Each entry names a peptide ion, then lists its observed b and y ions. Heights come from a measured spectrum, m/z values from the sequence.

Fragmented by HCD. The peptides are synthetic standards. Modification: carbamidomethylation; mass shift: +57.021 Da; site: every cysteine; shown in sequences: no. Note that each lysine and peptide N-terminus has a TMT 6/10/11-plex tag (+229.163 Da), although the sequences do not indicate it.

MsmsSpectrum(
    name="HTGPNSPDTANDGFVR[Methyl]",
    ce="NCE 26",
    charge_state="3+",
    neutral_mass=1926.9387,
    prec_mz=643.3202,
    masses=np.array([189.135,288.203,368.701,412.217,460.743,492.293,518.256,525.298,553.267,568.780,596.783,604.299,607.320,661.320,718.834,721.363,736.394,792.400,823.426,893.448,1008.474,1105.527]),
    heights=np.array([9,6,41,92,6,18,35,21,100,24,18,17,17,7,13,48,17,23,54,18,19,55]),
    annotation=["y1","y2","b5++","b6++","b7++","y4","b8++","b3","y10++","b9++","y11++","b10++","y5","b11++","b12++","y6","b5","y7","b6","y8","y9","y10"]
)

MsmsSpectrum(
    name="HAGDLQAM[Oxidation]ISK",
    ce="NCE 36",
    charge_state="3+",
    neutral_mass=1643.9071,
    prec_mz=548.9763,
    masses=np.array([219.637,248.147,305.661,362.203,367.229,376.276,426.232,438.266,461.751,463.308,495.288,535.269,576.392,610.315,723.399,794.464,851.457,922.494,1069.530]),
    heights=np.array([1,3,43,17,11,23,67,6,41,100,6,4,54,64,42,9,20,10,2]),
    annotation=["b2++","b3++","b4++","b5++","b1","y1","b6++","b2","b7++","y2","b3","b8++","y3","b4","b5","y5","b6","b7","b8"]
)

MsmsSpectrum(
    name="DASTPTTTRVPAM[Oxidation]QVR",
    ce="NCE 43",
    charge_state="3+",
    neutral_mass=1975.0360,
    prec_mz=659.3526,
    masses=np.array([175.119,274.187,345.197,359.189,402.246,416.234,503.266,549.281,580.809,604.314,620.318,630.343,638.346,678.870,714.388,717.371,787.906,802.414,816.440,851.935,903.462,1004.510]),
    heights=np.array([100,10,44,3,14,20,30,1,31,67,2,7,99,3,16,5,2,8,3,1,4,2]),
    annotation=["y1","y2","b1","y6++","y3","b2","b3","y4","b9++","b4","y5","b10++","y11++","b11++","b12++","y6","b13++","b6","y7","b14++","b7","b8"]
)

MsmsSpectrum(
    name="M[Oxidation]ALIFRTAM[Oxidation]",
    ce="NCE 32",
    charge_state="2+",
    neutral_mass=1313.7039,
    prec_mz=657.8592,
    masses=np.array([166.053,237.090,338.138,377.206,448.243,489.294,539.818,561.327,575.336,641.308,674.411,754.392,821.479,867.476,938.513]),
    heights=np.array([55,20,11,38,19,21,18,76,47,36,75,29,41,45,100]),
    annotation=["y1","y2","y3","b1","b2","b6++","b7++","b3","b8++","y5","b4","y6","b5","y7","y8"]
)